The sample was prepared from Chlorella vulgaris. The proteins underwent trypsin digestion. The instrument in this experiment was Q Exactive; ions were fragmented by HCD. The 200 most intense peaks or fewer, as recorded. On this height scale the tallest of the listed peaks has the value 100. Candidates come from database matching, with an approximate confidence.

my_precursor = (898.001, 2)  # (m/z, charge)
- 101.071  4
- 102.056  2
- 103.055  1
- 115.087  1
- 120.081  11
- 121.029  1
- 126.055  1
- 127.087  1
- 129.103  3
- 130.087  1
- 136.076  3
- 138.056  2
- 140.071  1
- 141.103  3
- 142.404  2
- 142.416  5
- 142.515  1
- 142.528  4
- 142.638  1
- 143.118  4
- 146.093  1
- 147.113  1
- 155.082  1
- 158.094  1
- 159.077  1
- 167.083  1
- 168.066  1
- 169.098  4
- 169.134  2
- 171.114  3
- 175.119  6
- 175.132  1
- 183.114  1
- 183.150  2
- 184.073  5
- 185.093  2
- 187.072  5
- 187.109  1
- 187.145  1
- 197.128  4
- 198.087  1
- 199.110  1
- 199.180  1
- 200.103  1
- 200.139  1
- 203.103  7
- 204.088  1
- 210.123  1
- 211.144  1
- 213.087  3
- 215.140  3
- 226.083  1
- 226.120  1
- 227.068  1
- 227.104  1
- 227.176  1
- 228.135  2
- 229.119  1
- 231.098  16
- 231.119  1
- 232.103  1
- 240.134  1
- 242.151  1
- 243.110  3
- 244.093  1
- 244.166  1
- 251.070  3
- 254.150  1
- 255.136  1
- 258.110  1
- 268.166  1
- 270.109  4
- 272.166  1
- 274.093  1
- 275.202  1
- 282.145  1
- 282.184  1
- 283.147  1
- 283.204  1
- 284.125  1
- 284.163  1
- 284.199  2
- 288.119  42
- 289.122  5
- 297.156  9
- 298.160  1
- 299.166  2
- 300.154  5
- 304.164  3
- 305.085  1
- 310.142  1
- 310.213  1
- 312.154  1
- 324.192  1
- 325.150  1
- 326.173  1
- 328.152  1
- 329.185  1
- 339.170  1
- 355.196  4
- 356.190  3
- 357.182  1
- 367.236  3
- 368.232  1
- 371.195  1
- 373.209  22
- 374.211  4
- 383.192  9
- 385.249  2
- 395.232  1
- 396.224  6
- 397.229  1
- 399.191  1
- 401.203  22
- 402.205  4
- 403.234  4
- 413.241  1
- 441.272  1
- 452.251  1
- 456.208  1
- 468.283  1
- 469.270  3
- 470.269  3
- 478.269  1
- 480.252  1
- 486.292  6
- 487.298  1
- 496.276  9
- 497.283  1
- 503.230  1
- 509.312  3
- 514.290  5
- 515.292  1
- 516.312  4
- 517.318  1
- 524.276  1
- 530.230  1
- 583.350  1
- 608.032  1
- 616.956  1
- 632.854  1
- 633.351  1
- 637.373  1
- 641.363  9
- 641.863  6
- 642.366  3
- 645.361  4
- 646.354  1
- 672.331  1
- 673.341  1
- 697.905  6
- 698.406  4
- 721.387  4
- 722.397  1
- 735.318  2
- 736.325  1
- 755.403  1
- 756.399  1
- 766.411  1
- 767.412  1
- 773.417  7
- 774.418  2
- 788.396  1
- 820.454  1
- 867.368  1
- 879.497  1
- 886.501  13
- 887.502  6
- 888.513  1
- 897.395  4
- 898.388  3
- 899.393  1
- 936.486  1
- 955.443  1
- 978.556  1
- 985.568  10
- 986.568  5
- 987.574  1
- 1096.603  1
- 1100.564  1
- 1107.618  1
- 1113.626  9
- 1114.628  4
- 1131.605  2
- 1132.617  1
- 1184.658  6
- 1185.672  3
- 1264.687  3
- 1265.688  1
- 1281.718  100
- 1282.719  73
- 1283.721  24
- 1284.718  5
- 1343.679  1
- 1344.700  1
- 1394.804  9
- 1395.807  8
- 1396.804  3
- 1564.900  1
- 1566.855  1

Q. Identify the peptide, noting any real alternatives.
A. TEGLLPAQVIQEIVER - almost certain, 99%

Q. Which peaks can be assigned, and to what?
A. 101.071 -> imm Q | 102.056 -> imm E | 141.103 -> int PA-CO | 143.118 -> int GL-CO | 158.094 -> y1-NH3 | 159.077 -> int EG-CO | 169.098 -> int PA | 171.114 -> int GL | 175.119 -> y1 | 183.150 -> int LP-CO | 187.072 -> int EG | 199.180 -> int LL-CO | 200.103 -> int AQ | 200.139 -> int QV-CO | 203.103 -> a2 | 211.144 -> int LP | 213.087 -> b2-H2O | 227.176 -> int LL | 228.135 -> int QV | 229.119 -> int VE | 231.098 -> b2 | 232.103 -> b2 M+1 | 242.151 -> int IQ | 258.110 -> int QE | 270.109 -> b3-H2O | 282.145 -> int EGL-H2O | 282.184 -> int LPA | 284.199 -> int GLL | 288.119 -> b3 | 289.122 -> b3 M+1 | 297.156 -> int PAQ | 298.160 -> int PAQ M+1 | 300.154 -> int EGL | 304.164 -> y2 | 371.195 -> int IQE | 373.209 -> a4 | 374.211 -> a4 M+1 | 383.192 -> b4-H2O | 396.224 -> int PAQV | 397.229 -> int PAQV M+1 | 401.203 -> b4 | 402.205 -> b4 M+1 | 403.234 -> y3 | 413.241 -> int EGLL | 486.292 -> a5 | 487.298 -> a5 M+1 | 496.276 -> b5-H2O | 497.283 -> b5-H2O M+1 | 509.312 -> int PAQVI | 514.290 -> b5 | 515.292 -> b5 M+1 | 516.312 -> y4 | 517.318 -> y4 M+1 | 632.854 -> y11-NH3^2 | 633.351 -> y11-NH3^2 M+1 | 637.373 -> int PAQVIQ | 641.363 -> y11^2 | 641.863 -> y11^2 M+1 | 642.366 -> y11^2 M+2 | 645.361 -> y5 | 697.905 -> y12^2 | 698.406 -> y12^2 M+1 | 755.403 -> y6-H2O | 756.399 -> y6-NH3 | 773.417 -> y6 | 774.418 -> y6 M+1 | 886.501 -> y7 | 887.502 -> y7 M+1 | 888.513 -> y7 M+2 | 985.568 -> y8 | 986.568 -> y8 M+1 | 987.574 -> y8 M+2 | 1096.603 -> y9-NH3 | 1113.626 -> y9 | 1114.628 -> y9 M+1 | 1184.658 -> y10 | 1264.687 -> y11-NH3 | 1265.688 -> y11-NH3 M+1 | 1281.718 -> y11 | 1282.719 -> y11 M+1 | 1283.721 -> y11 M+2 | 1284.718 -> y11 M+3 | 1394.804 -> y12 | 1395.807 -> y12 M+1 | 1396.804 -> y12 M+2 | 1564.900 -> y14

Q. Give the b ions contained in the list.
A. b2, b3, b4 and b5.

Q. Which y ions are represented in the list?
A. y1, y2, y3, y4, y5, y6, y7, y8, y9, y10, y11, y12 and y14.